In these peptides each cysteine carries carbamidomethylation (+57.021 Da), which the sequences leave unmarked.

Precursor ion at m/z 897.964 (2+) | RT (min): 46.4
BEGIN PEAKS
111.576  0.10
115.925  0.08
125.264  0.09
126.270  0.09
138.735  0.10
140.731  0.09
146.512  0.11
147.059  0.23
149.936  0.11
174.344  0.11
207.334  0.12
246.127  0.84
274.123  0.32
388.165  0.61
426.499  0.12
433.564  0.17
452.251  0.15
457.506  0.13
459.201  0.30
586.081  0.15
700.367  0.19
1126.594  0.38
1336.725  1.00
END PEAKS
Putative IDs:
- [Carbamyl]-MVNAPIAAGNLFTGTFK [toss-up, 40%]
Peak identities:
ion	m/z
a(1)	147.059
a(2)	246.127
b(2)	274.123
b(3)	388.165
y(4)	452.251
b(4)	459.201
y(6)	700.367
y(11)	1126.594
y(13)	1336.725

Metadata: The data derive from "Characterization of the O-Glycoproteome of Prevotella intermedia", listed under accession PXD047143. Species: Prevotella intermedia ATCC 25611 = DSM 20706. Sample details: strain: ATCC 25611. The digestion used trypsin. Data were collected on Orbitrap Fusion Lumos.